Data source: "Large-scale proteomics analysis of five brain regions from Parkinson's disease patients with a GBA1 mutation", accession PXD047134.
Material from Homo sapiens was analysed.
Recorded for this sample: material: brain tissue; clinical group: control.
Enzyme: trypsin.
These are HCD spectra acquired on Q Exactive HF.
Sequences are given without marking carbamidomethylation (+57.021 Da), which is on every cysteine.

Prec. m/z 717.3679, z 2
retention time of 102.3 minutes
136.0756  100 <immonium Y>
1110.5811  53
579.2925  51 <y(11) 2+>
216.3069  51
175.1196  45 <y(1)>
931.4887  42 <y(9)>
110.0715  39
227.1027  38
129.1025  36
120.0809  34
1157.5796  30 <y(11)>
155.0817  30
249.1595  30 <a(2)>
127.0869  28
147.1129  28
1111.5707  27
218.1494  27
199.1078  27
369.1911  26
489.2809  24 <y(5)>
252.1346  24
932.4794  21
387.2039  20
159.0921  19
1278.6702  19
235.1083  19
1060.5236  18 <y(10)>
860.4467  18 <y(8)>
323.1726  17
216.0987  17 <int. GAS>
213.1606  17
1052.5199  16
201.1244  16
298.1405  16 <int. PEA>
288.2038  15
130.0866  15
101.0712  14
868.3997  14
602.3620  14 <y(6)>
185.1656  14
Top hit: LYPEAEEIGASVR
Confidence: secure, 99%
Runners-up: -
Mods: none
Calculated monoisotopic mass: 1432.7198 Da
Share of listed intensity explained: 37%
Bond coverage: 7 of 12
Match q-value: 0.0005
Protein: RUN and FYVE domain-containing protein 2 (RUFY2, Q8WXA3)
Organism: Homo sapiens
Precursor neutral mass: 1432.721 Da
Order not fixed by the main ion series: L1-Y2, G9-V12